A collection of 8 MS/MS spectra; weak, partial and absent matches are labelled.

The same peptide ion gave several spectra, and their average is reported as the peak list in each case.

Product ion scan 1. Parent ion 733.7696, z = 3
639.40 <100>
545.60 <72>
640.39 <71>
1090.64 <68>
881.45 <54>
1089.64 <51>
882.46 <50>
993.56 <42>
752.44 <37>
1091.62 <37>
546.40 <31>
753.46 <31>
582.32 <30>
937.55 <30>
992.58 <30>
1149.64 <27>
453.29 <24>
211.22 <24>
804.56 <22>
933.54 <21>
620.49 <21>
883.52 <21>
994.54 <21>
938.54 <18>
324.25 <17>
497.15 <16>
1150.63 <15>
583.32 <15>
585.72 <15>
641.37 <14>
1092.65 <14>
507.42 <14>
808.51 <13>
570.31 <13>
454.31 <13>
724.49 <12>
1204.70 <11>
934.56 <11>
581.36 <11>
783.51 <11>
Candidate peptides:
* LPVVATLNELSEEALIQIL[Label:13C(6)]K	highly likely
Peak identities:
- 211.22: b2
- 507.42: y4
- 581.36: b6
- 620.49: y5
- 804.56: y7
- 808.51: b8
- 933.54: y8
- 934.56: y8 iso1
- 937.55: b9
- 938.54: b9 iso1
- 1149.64: y10
- 1150.63: y10 iso1

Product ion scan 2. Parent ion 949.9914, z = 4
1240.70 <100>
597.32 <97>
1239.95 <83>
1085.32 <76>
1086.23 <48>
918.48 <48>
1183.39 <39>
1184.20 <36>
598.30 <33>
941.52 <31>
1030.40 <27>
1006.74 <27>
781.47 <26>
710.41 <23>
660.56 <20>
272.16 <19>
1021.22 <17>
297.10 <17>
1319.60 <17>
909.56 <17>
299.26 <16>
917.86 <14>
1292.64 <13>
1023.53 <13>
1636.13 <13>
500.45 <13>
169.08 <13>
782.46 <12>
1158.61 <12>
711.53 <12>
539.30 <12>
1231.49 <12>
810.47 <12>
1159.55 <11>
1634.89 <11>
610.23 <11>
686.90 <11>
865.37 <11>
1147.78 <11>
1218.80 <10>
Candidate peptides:
* AEQIYRDEQGLSLMPHTAQPVLPAQNQALPPEVR	highly likely
Peak identities:
- 299.26: y5 2+
- 500.45: y4
- 597.32: y5
- 598.30: y5 iso1
- 660.56: y12 2+
- 710.41: y6
- 711.53: y6 iso1
- 781.47: y7
- 782.46: y7 iso1
- 909.56: y8
- 1021.22: b18 2+
- 1023.53: y9
- 1085.32: b19 2+
- 1147.78: y21 2+
- 1183.39: b21 2+
- 1239.95: b22 2+
- 1319.60: y12
- 1634.89: b14

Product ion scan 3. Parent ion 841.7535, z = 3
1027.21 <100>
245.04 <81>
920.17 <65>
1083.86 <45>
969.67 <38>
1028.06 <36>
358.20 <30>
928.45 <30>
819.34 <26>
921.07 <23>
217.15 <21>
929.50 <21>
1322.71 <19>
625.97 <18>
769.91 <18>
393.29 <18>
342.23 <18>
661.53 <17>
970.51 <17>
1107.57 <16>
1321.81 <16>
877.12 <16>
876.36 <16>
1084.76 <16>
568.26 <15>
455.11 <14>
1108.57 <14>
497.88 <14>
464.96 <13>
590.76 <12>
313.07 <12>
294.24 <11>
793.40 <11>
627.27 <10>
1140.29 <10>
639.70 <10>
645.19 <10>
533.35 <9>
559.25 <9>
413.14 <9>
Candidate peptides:
* N[Deamidated]ELLDVSDVSETINSIREDVFK	almost certain
Peak identities:
- 217.15: a2
- 245.04: b2
- 294.24: y2
- 358.20: b3
- 393.29: y3
- 568.26: b5-H2O
- 661.53: y11 2+
- 793.40: y6
- 819.34: y14 2+
- 876.36: y15 2+
- 920.17: y16 2+
- 969.67: y17 2+
- 1027.21: y18 2+
- 1083.86: y19 2+
- 1107.57: y9
- 1108.57: y9 iso1
- 1140.29: y20 2+
- 1321.81: y11

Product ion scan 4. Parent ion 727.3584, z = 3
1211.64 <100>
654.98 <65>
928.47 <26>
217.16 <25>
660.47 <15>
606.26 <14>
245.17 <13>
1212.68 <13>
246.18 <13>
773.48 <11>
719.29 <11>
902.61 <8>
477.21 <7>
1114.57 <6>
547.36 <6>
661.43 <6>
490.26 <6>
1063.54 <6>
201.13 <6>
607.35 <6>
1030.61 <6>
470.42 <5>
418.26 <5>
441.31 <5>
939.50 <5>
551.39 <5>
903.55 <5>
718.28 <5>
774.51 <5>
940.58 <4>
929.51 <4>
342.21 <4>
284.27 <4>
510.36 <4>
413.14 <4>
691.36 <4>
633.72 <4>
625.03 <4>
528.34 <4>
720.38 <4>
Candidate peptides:
* AAPSYEELSN[Deamidated]SQELLETGIK	highly likely
Peak identities:
- 418.26: y4
- 490.26: b5
- 547.36: y5
- 660.47: y6
- 661.43: y6 iso1
- 773.48: y7
- 774.51: y7 iso1
- 902.61: y8
- 903.55: y8 iso1
- 1030.61: y9
- 1063.54: b10

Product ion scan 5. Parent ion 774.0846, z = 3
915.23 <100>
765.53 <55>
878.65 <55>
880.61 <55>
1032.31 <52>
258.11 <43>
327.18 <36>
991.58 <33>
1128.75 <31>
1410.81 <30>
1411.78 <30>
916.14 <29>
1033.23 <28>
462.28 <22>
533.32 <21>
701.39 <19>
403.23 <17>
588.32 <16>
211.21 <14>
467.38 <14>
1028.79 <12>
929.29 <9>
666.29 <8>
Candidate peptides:
* DAASFAPLHNPAHLIGIEEAL[Label:13C(6)]K	highly likely
Peak identities:
- 258.11: b3
- 327.18: b4-H2O
- 765.53: y7
- 878.65: y8
- 915.23: y17 2+
- 991.58: y9
- 1032.31: y19 2+
- 1128.75: y10
- 1410.81: y13
- 1411.78: y13 iso1

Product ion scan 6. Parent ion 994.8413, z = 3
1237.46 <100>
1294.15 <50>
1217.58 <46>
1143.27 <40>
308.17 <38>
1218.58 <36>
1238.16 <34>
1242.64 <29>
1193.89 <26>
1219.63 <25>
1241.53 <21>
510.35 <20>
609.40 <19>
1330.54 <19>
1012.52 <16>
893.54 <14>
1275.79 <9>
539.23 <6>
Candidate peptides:
* Q[Gln->pyro-Glu]TLAISTDTLVAGNHFLPDIDPADLAYK	highly likely
Peak identities:
- 308.17: b3-H2O
- 510.35: b5
- 539.23: y14 3+
- 609.40: y5
- 893.54: y16 2+
- 1143.27: y21 2+
- 1193.89: y22 2+
- 1217.58: y11
- 1218.58: y11 iso1
- 1237.46: y23 2+
- 1294.15: y24 2+
- 1330.54: y12

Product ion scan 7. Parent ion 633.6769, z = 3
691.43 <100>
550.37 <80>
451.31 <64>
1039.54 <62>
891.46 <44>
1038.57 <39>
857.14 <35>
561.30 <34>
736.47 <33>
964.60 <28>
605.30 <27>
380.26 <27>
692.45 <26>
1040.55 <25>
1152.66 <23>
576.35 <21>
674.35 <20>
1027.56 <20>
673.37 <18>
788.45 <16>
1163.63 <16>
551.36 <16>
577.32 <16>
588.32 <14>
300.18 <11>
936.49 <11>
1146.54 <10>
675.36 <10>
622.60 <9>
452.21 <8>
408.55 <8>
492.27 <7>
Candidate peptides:
* KQL[Label:13C(6)]AEDPFNNWVAL[Label:13C(6)]NK	almost certain
Peak identities:
- 380.26: y3
- 451.31: y4
- 452.21: y4 iso1
- 550.37: y5
- 551.36: y5 iso1
- 576.35: b5
- 605.30: y10 2+
- 673.37: b6-H2O
- 674.35: b6-NH3
- 691.43: b6
- 692.45: b6 iso1
- 736.47: y6
- 788.45: b7
- 964.60: y8
- 1146.54: b10-NH3
- 1163.63: b10

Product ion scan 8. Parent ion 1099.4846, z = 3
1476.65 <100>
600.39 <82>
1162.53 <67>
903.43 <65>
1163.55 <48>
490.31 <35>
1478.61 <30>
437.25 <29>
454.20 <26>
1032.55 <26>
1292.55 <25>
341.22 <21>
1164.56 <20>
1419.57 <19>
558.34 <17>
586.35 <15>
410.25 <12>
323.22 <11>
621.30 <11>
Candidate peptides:
* DSADTLPDMGTSAGSTLSIGQEMQMGDYYVR	about even
Peak identities:
- 437.25: y3
- 490.31: b5
- 600.39: y4
- 903.43: y7
- 1162.53: y9
- 1163.55: y9 iso1
- 1419.57: y11
- 1476.65: y12

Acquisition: The sample comes from Escherichia coli. Which fragmentation method? HCD. Low-resolution MS/MS; allow 0.5 m/z on fragment masses.